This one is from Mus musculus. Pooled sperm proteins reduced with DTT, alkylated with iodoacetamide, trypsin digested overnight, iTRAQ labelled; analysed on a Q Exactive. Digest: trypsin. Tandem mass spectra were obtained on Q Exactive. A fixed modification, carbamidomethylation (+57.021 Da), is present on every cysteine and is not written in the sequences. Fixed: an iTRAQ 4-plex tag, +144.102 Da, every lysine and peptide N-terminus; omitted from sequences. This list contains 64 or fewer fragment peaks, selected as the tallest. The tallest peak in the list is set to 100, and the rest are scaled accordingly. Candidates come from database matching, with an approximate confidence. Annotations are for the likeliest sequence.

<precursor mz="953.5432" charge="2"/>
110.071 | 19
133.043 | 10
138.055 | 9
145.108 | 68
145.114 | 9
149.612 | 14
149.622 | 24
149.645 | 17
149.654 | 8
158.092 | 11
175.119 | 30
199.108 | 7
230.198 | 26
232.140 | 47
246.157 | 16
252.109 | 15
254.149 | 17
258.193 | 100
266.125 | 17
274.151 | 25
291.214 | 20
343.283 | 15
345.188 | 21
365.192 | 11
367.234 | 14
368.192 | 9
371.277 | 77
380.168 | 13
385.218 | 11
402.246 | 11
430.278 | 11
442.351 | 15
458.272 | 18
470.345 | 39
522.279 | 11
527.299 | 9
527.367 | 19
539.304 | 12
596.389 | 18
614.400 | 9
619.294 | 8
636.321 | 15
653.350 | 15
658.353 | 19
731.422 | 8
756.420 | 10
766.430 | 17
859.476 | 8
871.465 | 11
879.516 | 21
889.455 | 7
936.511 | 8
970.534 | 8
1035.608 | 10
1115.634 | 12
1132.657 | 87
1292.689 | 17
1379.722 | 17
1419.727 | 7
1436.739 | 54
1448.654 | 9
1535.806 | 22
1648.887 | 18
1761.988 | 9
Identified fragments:
| m/z | ion |
|---|---|
| 110.071 | immonium H |
| 133.043 | immonium C(cam) |
| 145.108 | whole tag |
| 158.092 | y1-NH3 |
| 175.119 | y1 |
| 230.198 | a1 |
| 252.109 | int. NH |
| 254.149 | int. PGV |
| 258.193 | b1 |
| 266.125 | int. HQ |
| 343.283 | a2 |
| 365.192 | int. INH |
| 367.234 | int. PGVI |
| 371.277 | b2 |
| 380.168 | int. NHQ |
| 385.218 | y3-NH3 |
| 402.246 | y3 |
| 442.351 | a3 |
| 470.345 | b3 |
| 522.279 | y4-NH3 |
| 527.367 | b4 |
| 539.304 | y4 |
| 596.389 | b5-H2O |
| 614.400 | b5 |
| 636.321 | y5-NH3 |
| 653.350 | y5 |
| 756.420 | b6-H2O |
| 766.430 | y6 |
| 879.516 | y7 |
| 1035.608 | y9 |
| 1115.634 | y10-NH3 |
| 1132.657 | y10 |
| 1292.689 | y11 |
| 1379.722 | y12 |
| 1419.727 | y13-NH3 |
| 1436.739 | y13 |
| 1535.806 | y14 |
| 1648.887 | y15 |
Rank 1: LLVGSCPGVIINHQVR 99%
Modified residues: only the fixed ones
Elemental formula: C81[13C]3H144N25[15N]O22S
Monoisotopic mass: 1905.0740 Da
Precursor error: -1.1 ppm
Bond coverage: 13 of 15
Measured neutral mass: 1905.072 Da
Order not shown by the fragments: G8-V9, Q14-V15